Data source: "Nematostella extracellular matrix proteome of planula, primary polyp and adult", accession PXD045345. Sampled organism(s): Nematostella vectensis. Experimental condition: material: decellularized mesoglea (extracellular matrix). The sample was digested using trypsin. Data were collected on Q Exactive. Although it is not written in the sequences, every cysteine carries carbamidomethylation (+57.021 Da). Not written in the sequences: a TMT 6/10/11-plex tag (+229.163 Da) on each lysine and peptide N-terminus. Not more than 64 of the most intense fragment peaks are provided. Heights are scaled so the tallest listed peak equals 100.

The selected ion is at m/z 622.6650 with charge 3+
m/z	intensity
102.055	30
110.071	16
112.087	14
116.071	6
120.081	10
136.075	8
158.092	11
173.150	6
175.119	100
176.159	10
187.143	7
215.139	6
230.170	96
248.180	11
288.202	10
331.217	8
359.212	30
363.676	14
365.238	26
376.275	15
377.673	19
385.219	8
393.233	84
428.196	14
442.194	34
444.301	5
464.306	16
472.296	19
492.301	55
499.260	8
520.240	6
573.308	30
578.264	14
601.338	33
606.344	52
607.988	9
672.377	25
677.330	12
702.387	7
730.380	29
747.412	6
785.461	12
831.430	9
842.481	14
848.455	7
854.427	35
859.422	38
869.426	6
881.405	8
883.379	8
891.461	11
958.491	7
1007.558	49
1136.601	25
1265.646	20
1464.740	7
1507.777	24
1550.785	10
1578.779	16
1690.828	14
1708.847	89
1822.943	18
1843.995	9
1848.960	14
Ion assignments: none made
Interpretation: no confident match